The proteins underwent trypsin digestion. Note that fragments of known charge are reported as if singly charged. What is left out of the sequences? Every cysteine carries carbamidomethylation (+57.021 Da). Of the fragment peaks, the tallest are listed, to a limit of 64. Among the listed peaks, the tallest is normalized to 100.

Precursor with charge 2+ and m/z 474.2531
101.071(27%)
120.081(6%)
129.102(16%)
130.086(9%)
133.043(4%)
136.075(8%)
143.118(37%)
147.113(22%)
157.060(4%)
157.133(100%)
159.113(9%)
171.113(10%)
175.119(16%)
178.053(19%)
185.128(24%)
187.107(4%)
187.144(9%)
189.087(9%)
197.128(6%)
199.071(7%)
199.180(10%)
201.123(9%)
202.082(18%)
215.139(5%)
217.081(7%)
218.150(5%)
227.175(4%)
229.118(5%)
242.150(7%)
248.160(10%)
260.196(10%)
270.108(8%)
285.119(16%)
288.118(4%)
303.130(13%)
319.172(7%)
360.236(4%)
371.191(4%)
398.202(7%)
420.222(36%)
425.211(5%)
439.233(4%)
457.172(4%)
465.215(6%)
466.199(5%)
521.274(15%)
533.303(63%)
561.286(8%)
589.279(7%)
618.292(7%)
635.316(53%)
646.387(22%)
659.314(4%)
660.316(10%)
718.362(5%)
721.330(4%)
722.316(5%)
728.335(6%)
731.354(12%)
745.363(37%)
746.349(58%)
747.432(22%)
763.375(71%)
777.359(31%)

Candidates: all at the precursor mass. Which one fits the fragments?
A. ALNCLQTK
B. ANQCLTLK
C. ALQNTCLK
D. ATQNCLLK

Result: C, ALQNTCLK. Per candidate, the matched b and y ions number 4 for A, 2 for B, 6 for C and 3 for D.

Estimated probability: 99%
Marked peaks: 157.133 a2; 763.375 y6; 746.349 y6-NH3; 635.316 y5; 745.363 y6-H2O; 101.071 Q immonium; 185.128 b2; 147.113 y1; 129.102 y1-H2O; 521.274 y4; 260.196 y2; 130.086 y1-NH3; 618.292 y5-NH3; 242.150 internal-LQ; 133.043 C(cam) immonium